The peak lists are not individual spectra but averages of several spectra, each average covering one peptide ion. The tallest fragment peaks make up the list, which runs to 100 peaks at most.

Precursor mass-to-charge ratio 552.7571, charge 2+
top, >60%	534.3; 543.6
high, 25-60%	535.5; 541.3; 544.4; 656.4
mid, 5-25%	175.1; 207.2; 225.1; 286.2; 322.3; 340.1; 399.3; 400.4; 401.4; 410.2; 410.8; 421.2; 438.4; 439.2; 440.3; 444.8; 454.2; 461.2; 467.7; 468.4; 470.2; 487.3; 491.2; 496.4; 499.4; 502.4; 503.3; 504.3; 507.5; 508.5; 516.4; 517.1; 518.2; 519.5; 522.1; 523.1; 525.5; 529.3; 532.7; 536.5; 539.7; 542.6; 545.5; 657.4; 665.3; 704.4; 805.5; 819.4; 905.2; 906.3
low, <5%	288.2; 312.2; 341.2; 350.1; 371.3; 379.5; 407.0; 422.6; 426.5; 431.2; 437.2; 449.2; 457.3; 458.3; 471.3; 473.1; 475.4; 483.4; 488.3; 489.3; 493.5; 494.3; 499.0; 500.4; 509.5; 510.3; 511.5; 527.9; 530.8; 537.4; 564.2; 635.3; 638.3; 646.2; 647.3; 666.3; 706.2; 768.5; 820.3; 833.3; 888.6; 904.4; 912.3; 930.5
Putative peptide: LGDYDAASHR (prob. 99%)
Modifications: none; Share of listed intensity explained: 38%; Bond coverage: 9 of 9; From protein: Nucleoporin nup132 (nup132, Q9UTH0); Residues: 874-883; Residues whose order the peaks leave open: none
Fragment assignments:
ion	m/z
y1+ +R	175.1
y2+ +H	312.2
y3+ +S	399.3
y4+ +A	470.2
y5+ +A	541.3
y6+ +D	656.4
y7+ +Y	819.4
y7++	410.2
y8++ +D	467.7
y9++ +G	496.4
b3+ +LGD	286.2
b4+ +Y	449.2
b5+ +D	564.2
b6+ +A	635.3
b7+ +A	706.2
b9+ +SH	930.5
y6-H2O+	638.3
b4-H2O+	431.2
a4+	421.2
parent-H2O++	543.6
y3+ isotope	400.4
y4+ isotope	471.3
y6+ isotope	657.4
y7+ isotope	820.3

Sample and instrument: The sample is from Schizosaccharomyces pombe. Ions fragmented via CID. Expect fragment mass errors of up to 0.5 m/z.